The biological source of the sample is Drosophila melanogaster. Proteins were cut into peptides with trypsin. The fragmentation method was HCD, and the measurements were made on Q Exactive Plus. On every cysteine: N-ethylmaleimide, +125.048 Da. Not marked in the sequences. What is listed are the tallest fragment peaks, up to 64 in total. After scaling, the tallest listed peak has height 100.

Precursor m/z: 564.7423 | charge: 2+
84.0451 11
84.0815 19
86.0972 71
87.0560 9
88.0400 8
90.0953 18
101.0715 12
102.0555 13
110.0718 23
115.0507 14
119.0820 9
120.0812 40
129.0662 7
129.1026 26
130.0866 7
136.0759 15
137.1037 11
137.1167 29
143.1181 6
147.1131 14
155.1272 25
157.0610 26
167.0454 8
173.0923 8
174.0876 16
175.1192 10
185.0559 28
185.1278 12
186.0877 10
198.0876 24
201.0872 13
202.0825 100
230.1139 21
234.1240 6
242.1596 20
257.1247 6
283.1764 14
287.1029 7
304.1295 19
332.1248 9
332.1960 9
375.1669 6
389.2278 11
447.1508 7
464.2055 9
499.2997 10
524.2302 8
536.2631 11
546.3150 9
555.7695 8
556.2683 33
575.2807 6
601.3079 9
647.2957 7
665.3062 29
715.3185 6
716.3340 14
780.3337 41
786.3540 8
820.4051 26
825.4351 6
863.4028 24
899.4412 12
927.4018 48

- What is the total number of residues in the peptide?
  9 amino acid residues.

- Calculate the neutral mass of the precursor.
  1127.470 Da, from (m/z − 1.00728) × 2.

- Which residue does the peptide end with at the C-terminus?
  The residue is lysine (K).

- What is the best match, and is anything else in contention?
  1) SNFDEM(ox)FSK(+8) (99%)

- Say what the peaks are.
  [(155.1272, "y1"), (242.1596, "y2"), (389.2278, "y3"), (536.2631, "y4"), (665.3062, "y5"), (780.3337, "y6"), (927.4018, "y7"), (464.2055, "y7++"), (202.0825, "b2"), (137.1167, "y1-H2O"), (601.3079, "y5-CH4SO"), (647.2957, "y5-H2O"), (716.3340, "y6-CH4SO"), (863.4028, "y7-CH4SO"), (185.0559, "b2-NH3"), (332.1248, "b3-NH3"), (447.1508, "b4-NH3"), (174.0876, "a2"), (84.0451, "imm E-H2O"), (87.0560, "imm N"), (88.0400, "imm D"), (102.0555, "imm E"), (120.0812, "imm F")]

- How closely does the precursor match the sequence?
  The m/z should be 564.7415 in theory, so the error is +1.4 ppm.

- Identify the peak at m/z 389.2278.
  The peak at m/z 389.2278 is assigned to y3, which represents the last 3 residues (FSK), charge 1+.

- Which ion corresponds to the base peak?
  The ion at m/z 202.0825 is b2, corresponding to the first 2 residues (SN), charge 1+.